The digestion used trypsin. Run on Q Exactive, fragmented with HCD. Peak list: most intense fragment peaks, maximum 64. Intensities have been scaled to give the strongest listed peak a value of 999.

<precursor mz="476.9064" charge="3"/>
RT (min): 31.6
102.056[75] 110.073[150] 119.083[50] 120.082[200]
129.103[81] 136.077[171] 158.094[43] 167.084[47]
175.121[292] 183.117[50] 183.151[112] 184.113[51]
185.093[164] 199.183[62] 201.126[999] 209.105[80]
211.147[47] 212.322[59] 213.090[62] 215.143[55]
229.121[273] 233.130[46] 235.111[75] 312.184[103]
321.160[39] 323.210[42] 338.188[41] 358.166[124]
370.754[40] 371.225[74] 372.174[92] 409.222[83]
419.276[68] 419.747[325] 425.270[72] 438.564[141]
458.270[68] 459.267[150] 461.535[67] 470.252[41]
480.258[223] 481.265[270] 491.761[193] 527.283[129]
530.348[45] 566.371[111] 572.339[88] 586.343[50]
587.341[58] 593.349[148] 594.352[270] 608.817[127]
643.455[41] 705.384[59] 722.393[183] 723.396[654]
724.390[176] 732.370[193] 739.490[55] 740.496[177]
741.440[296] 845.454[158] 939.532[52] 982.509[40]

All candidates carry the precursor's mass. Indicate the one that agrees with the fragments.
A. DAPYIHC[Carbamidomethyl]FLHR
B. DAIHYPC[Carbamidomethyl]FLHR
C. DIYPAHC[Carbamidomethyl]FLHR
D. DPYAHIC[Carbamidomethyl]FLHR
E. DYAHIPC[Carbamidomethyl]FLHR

D - DPYAHIC[Carbamidomethyl]FLHR.

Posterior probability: 0.99
Fragment ions:
110.073: imm. H
120.082: imm. F
136.077: imm. Y
158.094: y1-NH3+
175.121: y1+
185.093: a2+
213.090: b2+
312.184: y2+
372.174: int. YAH
425.270: y3+
438.564: y10+++
491.761: y7++
527.283: y8++
572.339: y4+
608.817: y9++
732.370: y5+
845.454: y6+
982.509: y7+